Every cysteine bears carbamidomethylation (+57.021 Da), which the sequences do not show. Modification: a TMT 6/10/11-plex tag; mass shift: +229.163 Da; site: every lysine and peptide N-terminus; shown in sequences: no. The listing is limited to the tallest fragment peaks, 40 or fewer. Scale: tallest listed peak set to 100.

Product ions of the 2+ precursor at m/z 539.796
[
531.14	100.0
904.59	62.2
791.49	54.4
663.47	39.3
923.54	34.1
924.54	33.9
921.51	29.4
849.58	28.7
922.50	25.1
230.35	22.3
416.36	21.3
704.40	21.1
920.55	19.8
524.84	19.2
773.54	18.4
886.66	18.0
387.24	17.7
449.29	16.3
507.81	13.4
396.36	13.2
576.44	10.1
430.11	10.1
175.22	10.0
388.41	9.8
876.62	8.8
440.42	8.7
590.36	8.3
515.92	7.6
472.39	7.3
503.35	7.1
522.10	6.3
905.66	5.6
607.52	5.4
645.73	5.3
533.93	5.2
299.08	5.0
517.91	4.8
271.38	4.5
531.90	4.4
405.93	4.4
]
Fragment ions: 175.22 y1 +R, 576.44 y5, 663.47 y6 +S, 416.36 b1 +W, 503.35 b2 +S, 590.36 b3 +S, 704.40 b4 +N, 791.49 b5 +S, 904.59 b6 +L, 271.38 y2-NH3, 472.39 y4-NH3, 773.54 b5-H2O, 876.62 a6, 531.14 p-H2O^2, 905.66 b6 isotope
Rank 1: WSSNSLR
Est. probability: 99%
Chemical formula: C44[13C]4H76N13[15N]O14 | Explained intensity: 51% | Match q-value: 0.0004 | Taxon: Mus musculus

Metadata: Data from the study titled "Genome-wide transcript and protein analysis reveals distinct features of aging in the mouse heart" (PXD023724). The sample was prepared from Mus musculus. Whole hearts lysed in SDS buffer, reduced/alkylated, methanol/chloroform precipitated, Lys-C/trypsin digested, TMT 10-plex labelled, basic reversed-phase fractionated into 24 fractions, LC-MS/MS on Orbitrap Fusion. Proteins were proteolysed with trypsin. Fragmentation: CID; instrument: Orbitrap Fusion. Low-resolution MS/MS; allow 0.5 m/z on fragment masses.